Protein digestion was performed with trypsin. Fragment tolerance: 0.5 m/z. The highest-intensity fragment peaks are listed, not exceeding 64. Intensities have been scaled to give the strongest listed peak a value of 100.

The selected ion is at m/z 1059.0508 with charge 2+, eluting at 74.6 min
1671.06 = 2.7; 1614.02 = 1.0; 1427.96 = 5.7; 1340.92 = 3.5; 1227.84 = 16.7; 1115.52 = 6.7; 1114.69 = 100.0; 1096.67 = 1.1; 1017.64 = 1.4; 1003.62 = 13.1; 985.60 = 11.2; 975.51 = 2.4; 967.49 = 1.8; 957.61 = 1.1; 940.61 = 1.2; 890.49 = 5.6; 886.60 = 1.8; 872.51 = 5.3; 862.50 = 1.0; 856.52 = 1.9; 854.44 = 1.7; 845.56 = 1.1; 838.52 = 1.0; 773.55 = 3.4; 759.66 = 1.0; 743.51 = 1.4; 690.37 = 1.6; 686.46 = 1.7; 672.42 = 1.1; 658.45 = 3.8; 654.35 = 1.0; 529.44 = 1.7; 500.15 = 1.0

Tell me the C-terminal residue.
R, arginine.

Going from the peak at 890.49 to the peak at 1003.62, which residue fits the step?
Observed 113.13, residue mass 113.08, matched to leucine or isoleucine (L/I).

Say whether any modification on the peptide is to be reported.
Nope.

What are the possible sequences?
1. FGLEGGESLIPMLDELIQR: high

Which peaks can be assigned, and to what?
529.44 = y4 | 658.45 = y5 | 773.55 = y6 | 886.60 = y7 | 1017.64 = y8 | 1114.69 = y9 | 1227.84 = y10 | 1340.92 = y11 | 1427.96 = y12 | 1671.06 = y15 | 690.37 = b7 | 890.49 = b9 | 1003.62 = b10 | 1096.67 = y9-H2O | 672.42 = b7-H2O | 872.51 = b9-H2O | 975.51 = a10 | 985.60 = b10-H2O or y18++ | 1115.52 = y9 M+1

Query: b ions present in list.
b7, b9 and b10.